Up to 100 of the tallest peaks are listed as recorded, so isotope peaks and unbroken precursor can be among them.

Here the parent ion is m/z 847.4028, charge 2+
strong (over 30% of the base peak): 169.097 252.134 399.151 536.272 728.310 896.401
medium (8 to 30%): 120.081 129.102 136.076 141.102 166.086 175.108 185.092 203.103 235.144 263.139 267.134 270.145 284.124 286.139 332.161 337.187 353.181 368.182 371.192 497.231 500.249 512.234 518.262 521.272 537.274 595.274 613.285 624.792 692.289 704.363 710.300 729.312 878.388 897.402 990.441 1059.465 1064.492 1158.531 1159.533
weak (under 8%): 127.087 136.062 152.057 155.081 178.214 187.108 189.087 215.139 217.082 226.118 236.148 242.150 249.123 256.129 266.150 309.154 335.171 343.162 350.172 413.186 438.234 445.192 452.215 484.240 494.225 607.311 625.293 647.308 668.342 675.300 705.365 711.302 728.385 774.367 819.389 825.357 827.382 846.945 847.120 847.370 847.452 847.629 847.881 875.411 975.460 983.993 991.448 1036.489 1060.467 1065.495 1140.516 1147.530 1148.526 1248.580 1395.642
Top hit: YVPADDLTDPAPATTF
Reliability: 99%
Calculated mass: 1692.7883 Da | Source protein: ATP synthase F(1) complex subunit beta, mitochondrial (ATP5F1B, P06576) | Residues: 361-376 | Order not fixed by the main ion series: Y1-V2, P3-L7, P12-A13
Peak identities:
* 120.08 = imm(F)
* 136.08 = imm(Y)
* 166.09 = y1+
* 235.14 = a2+
* 236.15 = a2+ isotope
* 249.12 = y2-H2O+
* 252.13 = int. PAT-H2O
* 263.14 = b2+
* 266.15 = int. PAP
* 267.13 = y2+
* 270.15 = int. PAT
* 284.12 = int. PAD
* 337.19 = int. PAPA
* 350.17 = y3-H2O+
* 368.18 = y3+
* 371.19 = int. PATT
* 399.15 = int. PADD
* 438.23 = int. PAPAT
* 445.19 = int. DDLT
* 512.23 = int. PADDL
* 518.26 = y5-H2O+
* 536.27 = y5+
* 537.27 = y5+ isotope
* 607.31 = y6+
* 613.29 = int. PADDLT
* 704.36 = y7+
* 705.37 = y7+ isotope
* 774.37 = b7+
* 819.39 = y8+
* 875.41 = b8+
* 990.44 = b9+
* 991.45 = b9+ isotope
* 1140.52 = b11-H2O+
* 1158.53 = b11+
* 1159.53 = b11+ isotope

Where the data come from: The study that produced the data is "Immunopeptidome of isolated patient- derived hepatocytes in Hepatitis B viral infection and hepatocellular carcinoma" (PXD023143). The origin of the sample is Homo sapiens. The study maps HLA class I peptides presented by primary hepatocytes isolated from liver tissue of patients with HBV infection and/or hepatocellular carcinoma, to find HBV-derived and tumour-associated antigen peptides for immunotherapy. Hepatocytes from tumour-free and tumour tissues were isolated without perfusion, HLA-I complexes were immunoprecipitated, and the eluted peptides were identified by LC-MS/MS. Experimental condition: extract: HLA-I bound peptides (immunoprecipitation). No protease was used to prepare these peptides. The instrument in this experiment was Orbitrap Fusion Lumos; ions were fragmented by HCD.